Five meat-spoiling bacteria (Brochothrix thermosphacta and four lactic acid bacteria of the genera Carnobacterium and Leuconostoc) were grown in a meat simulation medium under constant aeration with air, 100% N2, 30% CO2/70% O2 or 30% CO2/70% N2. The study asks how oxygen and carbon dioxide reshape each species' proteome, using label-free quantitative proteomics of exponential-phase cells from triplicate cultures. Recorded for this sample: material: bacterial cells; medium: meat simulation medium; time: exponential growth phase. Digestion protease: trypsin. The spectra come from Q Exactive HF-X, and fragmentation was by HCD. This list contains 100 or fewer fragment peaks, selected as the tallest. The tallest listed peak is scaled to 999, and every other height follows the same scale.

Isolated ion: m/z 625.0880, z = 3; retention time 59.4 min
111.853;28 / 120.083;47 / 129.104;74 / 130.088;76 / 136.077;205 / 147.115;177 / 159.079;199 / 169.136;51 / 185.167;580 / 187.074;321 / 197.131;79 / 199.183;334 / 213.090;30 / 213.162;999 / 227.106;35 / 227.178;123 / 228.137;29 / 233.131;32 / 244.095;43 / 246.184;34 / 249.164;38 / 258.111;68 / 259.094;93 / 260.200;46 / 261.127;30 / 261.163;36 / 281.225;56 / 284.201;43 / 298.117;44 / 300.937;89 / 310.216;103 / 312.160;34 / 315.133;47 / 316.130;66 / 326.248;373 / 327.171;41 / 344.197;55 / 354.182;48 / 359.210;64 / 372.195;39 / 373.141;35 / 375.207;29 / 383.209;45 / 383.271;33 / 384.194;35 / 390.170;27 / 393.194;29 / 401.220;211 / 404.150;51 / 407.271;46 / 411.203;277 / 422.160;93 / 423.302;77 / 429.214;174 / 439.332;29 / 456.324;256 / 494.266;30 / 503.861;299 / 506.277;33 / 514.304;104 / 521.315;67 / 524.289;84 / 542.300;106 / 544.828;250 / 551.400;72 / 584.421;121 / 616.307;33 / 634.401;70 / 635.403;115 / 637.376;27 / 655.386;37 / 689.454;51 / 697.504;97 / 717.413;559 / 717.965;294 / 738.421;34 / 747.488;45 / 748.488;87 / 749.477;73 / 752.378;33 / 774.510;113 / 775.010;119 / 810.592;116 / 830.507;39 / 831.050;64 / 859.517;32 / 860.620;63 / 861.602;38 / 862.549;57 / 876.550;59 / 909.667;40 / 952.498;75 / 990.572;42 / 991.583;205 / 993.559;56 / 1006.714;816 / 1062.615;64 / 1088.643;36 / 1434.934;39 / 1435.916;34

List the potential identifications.
* IVIIGGGSGLPVIIKPLVK 99%

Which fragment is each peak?
129.104: y1-18
130.088: y1-17
147.115: y1
169.136: internal-PV-28
185.167: a2
197.131: internal-PV
199.183: internal-II-28
213.162: b2
227.178: internal-II
228.137: internal-IGG
246.184: y2
284.201: y5-17^2+
310.216: internal-LPV
326.248: b3
383.271: internal-VIIG
423.302: internal-LPVI
439.332: b4
456.324: y4
503.861: y9^2+
551.400: internal-PVIIK
584.421: y5
689.454: y14^2+
697.504: y6
717.965: y15^2+
749.477: b16-17^2+
774.510: y16^2+
775.010: y16^2+ 13C
810.592: y7
831.050: y17^2+
909.667: y8
1006.714: y9
1434.934: y15
Probable co-eluting peptide: DAADQIINFIK, 2+, precursor 624.35. Ions: b2 187.074, b3 258.111, y2 260.200, b4 373.141, y3 407.271, y4 521.315, y5 634.401, y6 747.488, y8 990.572